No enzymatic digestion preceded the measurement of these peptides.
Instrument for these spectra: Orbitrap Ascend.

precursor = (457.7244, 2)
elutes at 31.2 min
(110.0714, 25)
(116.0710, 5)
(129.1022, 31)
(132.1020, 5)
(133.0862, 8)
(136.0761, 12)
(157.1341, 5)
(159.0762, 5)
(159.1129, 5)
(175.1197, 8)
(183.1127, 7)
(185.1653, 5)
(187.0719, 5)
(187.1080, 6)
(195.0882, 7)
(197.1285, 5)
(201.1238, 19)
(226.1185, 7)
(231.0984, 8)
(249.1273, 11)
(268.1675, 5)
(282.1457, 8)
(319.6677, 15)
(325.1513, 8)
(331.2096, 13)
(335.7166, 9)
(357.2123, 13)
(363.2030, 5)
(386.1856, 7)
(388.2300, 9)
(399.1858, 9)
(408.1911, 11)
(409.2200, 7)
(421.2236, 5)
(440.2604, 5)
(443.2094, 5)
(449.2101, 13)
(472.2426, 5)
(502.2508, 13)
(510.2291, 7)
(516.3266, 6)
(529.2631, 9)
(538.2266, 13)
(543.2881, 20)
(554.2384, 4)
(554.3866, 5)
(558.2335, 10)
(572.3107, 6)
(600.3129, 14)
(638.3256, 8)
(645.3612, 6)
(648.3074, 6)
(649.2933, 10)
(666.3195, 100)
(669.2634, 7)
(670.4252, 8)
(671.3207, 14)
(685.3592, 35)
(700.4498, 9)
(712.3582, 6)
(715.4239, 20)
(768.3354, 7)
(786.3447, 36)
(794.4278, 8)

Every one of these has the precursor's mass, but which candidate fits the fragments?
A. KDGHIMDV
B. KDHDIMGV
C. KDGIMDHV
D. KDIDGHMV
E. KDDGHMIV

D
The number of matched b and y ions is 3 for A, 3 for B, 3 for C, 11 for D and 3 for E.

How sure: 0.99
Ions assigned:
m/z 110.0714: H immonium
m/z 195.0882: GH internal
m/z 226.1185: b2-H2O
m/z 249.1273: y2
m/z 325.1513: b6-NH3 2+
m/z 357.2123: b3
m/z 386.1856: y3
m/z 399.1858: b7 2+
m/z 443.2094: y4
m/z 449.2101: p-NH3 2+
m/z 472.2426: b4
m/z 529.2631: b5
m/z 558.2335: y5
m/z 638.3256: a6
m/z 648.3074: b6-H2O
m/z 649.2933: b6-NH3
m/z 666.3195: b6
m/z 671.3207: y6
m/z 768.3354: y7-H2O
m/z 786.3447: y7